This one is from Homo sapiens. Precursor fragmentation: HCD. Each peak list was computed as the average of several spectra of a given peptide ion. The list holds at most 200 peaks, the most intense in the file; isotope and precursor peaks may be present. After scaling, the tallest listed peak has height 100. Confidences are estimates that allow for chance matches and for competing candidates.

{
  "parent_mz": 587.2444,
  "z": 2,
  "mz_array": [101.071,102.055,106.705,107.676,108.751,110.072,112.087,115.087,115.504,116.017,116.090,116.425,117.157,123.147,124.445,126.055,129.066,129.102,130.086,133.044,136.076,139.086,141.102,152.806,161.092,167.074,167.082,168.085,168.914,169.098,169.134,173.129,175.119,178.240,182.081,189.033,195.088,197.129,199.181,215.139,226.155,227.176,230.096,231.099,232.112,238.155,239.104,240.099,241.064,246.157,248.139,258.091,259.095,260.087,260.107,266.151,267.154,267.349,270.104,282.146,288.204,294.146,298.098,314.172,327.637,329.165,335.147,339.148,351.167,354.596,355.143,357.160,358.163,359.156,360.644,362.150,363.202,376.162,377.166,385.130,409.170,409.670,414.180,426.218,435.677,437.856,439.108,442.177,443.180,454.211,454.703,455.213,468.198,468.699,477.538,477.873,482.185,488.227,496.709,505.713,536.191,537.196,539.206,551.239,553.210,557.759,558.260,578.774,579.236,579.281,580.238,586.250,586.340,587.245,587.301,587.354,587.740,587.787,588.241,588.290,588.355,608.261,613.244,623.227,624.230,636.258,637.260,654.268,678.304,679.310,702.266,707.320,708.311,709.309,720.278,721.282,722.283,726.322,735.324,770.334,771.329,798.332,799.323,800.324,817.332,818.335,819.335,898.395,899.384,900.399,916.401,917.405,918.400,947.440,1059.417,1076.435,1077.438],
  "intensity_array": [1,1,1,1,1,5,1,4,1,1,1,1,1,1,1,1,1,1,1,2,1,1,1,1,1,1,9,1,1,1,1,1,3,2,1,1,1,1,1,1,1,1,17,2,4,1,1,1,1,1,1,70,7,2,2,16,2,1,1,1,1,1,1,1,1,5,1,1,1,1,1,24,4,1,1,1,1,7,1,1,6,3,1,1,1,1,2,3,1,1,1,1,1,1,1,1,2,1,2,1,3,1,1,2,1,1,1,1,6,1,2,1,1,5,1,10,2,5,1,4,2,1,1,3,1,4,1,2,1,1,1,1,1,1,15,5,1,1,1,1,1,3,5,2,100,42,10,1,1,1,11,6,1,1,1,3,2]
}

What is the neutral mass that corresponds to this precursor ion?
1172.474 Da, where the mass equals 2 times (m/z − 1.00728).

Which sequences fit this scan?
* PC[+57.0215]VPPSC[+57.0215]HGY 0.99

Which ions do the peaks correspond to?
immonium H 110.072 | immonium C(cam) 133.044 | immonium Y 136.076 | int. VP-CO 169.134 | y1 182.081 | int. HG 195.088 | int. VP 197.129 | a2 230.096 | a2 M+1 231.099 | int. C[+57.0215]V-CO 232.112 | y2 239.104 | b2 258.091 | b2 M+1 259.095 | int. C[+57.0215]V 260.107 | int. C[+57.0215]H-CO 270.104 | int. PPS 282.146 | int. C[+57.0215]H 298.098 | a3 329.165 | b3-H2O 339.148 | b3 357.160 | b3 M+1 358.163 | y6++ 360.644 | y3 376.162 | y3 M+1 377.166 | int. SC[+57.0215]H 385.130 | y7++ 409.170 | y7++ M+1 409.670 | a4 426.218 | int. PPSC[+57.0215] 442.177 | int. PPSC[+57.0215] M+1 443.180 | b4 454.211 | b4 M+1 455.213 | b8++ 468.198 | b8++ M+1 468.699 | int. PSC[+57.0215]H 482.185 | b9++ 496.709 | y4 536.191 | y4 M+1 537.196 | int. PSC[+57.0215]HG 539.206 | int. PPSC[+57.0215]H 579.236 | int. PPSC[+57.0215]H M+1 580.238 | parent++ 587.245 | parent++ M+1 587.740 | parent++ M+2 588.241 | y5 623.227 | y5 M+1 624.230 | int. PPSC[+57.0215]HG 636.258 | int. PPSC[+57.0215]HG M+1 637.260 | y6-H2O 702.266 | y6 720.278 | y6 M+1 721.282 | y6 M+2 722.283 | a7 770.334 | a7 M+1 771.329 | b7 798.332 | y7-H2O 799.323 | y7-H2O M+1 800.324 | y7 817.332 | y7 M+1 818.335 | y7 M+2 819.335 | y8-H2O 898.395 | y8-H2O M+1 899.384 | y8-H2O M+2 900.399 | y8 916.401 | y8 M+1 917.405 | y8 M+2 918.400 | y9 1076.435 | y9 M+1 1077.438

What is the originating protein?
Keratin, type I cuticular Ha4 (KRT34, O76011), residues 20 to 29; it is shared, with other genes numbering 1.

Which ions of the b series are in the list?
b2, b3, b4, b7, b8 and b9.